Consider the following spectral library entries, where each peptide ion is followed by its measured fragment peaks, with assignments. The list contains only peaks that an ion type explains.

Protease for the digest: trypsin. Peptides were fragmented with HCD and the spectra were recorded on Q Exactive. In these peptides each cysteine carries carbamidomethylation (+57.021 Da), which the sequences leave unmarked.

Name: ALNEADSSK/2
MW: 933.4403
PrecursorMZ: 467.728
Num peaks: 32
84.082 7 K-NH3 immonium
86.097 85 L/I immonium
87.056 9 N immonium
102.055 4 E immonium
129.102 9 y1-H2O
130.087 5 y1-NH3
147.113 9 y1
157.134 100 a2
185.129 18 b2
216.098 4 int(NE-CO)
216.135 2 y2-H2O
226.082 3 int(NE-H2O)
228.134 3 int(LN)
234.145 7 y2
244.093 15 int(NE)
274.104 2 int(ADS)
298.103 4 int(EAD-H2O)
299.171 2 b3
303.166 2 y3-H2O
315.130 4 int(NEA)
316.114 2 int(EAD)
321.177 21 y3
418.194 2 y4-H2O
430.157 5 int(NEAD)
436.204 15 y4
489.230 3 y5-H2O
507.241 18 y5
618.273 4 y6-H2O
636.283 9 y6
732.315 4 y7-H2O
733.299 9 y7-NH3
750.327 25 y7
Reliability: 0.99

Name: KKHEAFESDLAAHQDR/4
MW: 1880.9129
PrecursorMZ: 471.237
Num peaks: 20
158.093 13 y1-NH3
175.119 95 y1
278.136 52 y4++
290.146 19 y2
313.654 22 y5++
316.150 23 int(SDL)
332.108 19 int(ESD)
349.173 30 y6++
401.178 13 y3-NH3
405.715 26 y7++
418.204 59 y3
463.228 17 y8++
506.745 26 y9++
555.264 87 y4
562.261 20 y10-H2O++
571.264 13 y10++
626.301 100 y5
697.338 82 y6
810.422 23 y7
925.450 13 y8
Reliability: 0.99

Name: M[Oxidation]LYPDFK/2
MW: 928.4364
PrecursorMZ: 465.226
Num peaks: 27
70.066 24 P immonium
84.081 35 K-NH3 immonium
86.097 30 L/I immonium
101.108 5 K immonium
104.053 5 M immonium
120.081 30 F immonium
129.102 57 y1-H2O
130.086 24 y1-NH3
136.076 65 Y immonium
147.113 55 y1
197.129 11 b2-CH4SO
213.087 34 int(PD)
233.132 66 a2
261.127 20 b2
276.171 13 y2-H2O
277.155 4 y2-NH3
294.181 100 y2
360.157 11 int(PDF)
360.192 28 b3-CH4SO
376.150 10 int(YPD)
409.209 9 y3
424.190 15 b3
433.227 4 precursor-CH4SO++
488.251 6 y4-H2O
506.261 44 y4
572.273 5 b5-CH4SO
669.325 12 y5
Reliability: 0.98